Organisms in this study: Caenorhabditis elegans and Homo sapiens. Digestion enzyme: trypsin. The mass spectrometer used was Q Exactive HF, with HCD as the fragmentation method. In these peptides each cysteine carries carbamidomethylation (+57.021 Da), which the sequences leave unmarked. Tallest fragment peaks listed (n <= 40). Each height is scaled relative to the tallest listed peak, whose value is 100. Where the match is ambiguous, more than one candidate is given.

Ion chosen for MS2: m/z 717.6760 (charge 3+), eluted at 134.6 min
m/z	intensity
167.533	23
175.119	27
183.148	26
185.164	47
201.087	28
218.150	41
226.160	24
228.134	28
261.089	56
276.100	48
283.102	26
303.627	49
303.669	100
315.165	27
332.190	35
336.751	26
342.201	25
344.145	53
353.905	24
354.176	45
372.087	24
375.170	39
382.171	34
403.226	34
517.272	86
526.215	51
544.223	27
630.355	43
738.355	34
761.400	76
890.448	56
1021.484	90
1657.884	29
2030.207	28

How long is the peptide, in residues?
19 residues long.

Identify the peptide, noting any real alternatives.
EALDDIVM(+15.99)QVMEMINANAK
Probability correct: 98%
Other possibilities: none found

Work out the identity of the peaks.
y2+ at 218.150, y3+ at 332.190, y4+ at 403.226, y5+ at 517.272, y6+ at 630.355, y7+ at 761.400, y8+ at 890.448, y9+ at 1021.484, b2+ at 201.087, b5+ at 544.223, y3-NH3+ at 315.165, b5-H2O+ at 526.215, b7-H2O+ at 738.355, int(QV) at 228.134, int(ME) at 261.089, int(M(+15.99)Q) at 276.100, int(LDD) at 344.145, int(VM(+15.99)Q) at 375.170

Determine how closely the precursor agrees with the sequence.
Calculated m/z 717.6759 implies an error of +0.2 ppm.

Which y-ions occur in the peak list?
y2, y3, y4, y5, y6, y7, y8 and y9.

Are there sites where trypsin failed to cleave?
No missed sites.

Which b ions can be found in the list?
b2 and b5.